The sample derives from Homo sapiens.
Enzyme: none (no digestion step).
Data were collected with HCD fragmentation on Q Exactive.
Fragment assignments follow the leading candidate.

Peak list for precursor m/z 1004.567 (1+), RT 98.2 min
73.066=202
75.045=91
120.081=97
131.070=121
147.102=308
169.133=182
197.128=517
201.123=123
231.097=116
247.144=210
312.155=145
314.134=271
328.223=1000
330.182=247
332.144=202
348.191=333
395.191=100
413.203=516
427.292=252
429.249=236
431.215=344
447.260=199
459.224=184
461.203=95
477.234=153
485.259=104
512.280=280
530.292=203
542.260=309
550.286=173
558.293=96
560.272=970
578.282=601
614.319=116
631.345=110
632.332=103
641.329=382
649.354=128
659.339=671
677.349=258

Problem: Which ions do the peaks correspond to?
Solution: 328.223 y3 +PVI, 427.292 y4 +V, 231.097 b2 +TE, 332.144 b3 +T, 431.215 b4 +V, 578.282 b5 +F, 677.349 b6 +V, 413.203 b4-H2O, 560.272 b5-H2O, 659.339 b6-H2O, 550.286 a5, 649.354 a6, 169.133 int. VP-CO, 197.128 int. VP, 201.123 int. TV, 247.144 int. VF, 330.182 int. TVF-H2O, 348.191 int. TVF, 447.260 int. TVFV, 477.234 int. ETVF, 120.081 imm. F

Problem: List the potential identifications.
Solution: {"TETVFVPVI": "99%"}

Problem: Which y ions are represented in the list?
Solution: y3 and y4.

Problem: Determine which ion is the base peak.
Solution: The ion at m/z 328.223 is y3, corresponding to the last 3 residues (PVI), charge 1+.